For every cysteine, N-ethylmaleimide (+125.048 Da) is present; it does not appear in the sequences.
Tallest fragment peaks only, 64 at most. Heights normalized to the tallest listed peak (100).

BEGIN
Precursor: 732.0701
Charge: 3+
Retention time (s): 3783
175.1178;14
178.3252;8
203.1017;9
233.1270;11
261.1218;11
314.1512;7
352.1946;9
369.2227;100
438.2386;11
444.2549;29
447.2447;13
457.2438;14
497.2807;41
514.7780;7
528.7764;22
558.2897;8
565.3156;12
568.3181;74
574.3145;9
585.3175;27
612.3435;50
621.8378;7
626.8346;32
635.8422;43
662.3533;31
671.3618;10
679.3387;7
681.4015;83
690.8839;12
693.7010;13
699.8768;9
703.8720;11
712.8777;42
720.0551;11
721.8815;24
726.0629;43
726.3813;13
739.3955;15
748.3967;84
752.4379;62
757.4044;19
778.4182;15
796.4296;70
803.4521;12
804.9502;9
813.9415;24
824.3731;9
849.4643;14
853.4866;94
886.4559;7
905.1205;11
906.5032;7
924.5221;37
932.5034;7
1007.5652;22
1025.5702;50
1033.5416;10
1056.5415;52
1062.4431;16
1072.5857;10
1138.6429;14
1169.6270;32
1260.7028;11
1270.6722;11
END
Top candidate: RTSVPAPSPYLTATALAQPPR
Reliability: 99%
Formula: C98H160N28O29 | Calculated mass: 2193.1906 Da | Precursor mass error: -1.0 ppm | Bonds covered: 14 of 20 | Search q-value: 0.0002 | Neutral mass: 2193.188 Da
Ions assigned:
* 175.1178 = y1+
* 233.1270 = PY-CO internal
* 261.1218 = PY internal
* 352.1946 = y3-NH3+
* 369.2227 = y3+
* 438.2386 = b9-H2O++
* 444.2549 = b4+
* 447.2447 = b9++
* 497.2807 = y4+
* 528.7764 = b10++
* 558.2897 = PSPYL internal
* 568.3181 = y5+
* 585.3175 = b11++
* 612.3435 = b6+
* 626.8346 = b12-H2O++
* 635.8422 = b12++
* 662.3533 = b13-H2O++
* 671.3618 = b13++
* 681.4015 = y6+
* 690.8839 = y13-H2O++
* 712.8777 = b14-H2O++
* 721.8815 = b14++
* 726.0629 = prec-H2O+++
* 748.3967 = b15-H2O++
* 752.4379 = y7+
* 757.4044 = b15++
* 778.4182 = b8-H2O+
* 796.4296 = b8+
* 813.9415 = b16++
* 849.4643 = b17++
* 853.4866 = y8+
* 906.5032 = y9-H2O+
* 924.5221 = y9+
* 1007.5652 = y10-H2O+
* 1025.5702 = y10+
* 1056.5415 = b10+
* 1138.6429 = y11+
* 1169.6270 = b11+
* 1270.6722 = b12+

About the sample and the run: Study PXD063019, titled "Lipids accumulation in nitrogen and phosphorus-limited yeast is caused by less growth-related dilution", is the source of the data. Organisms in this study: Yarrowia lipolytica and Rhodotorula toruloides. The sample: strain: IFO0880; material: cells; method: label-free data-dependent acquisition, Orbitrap Fusion Lumos. Digestion: trypsin. Ion dissociation was performed by HCD.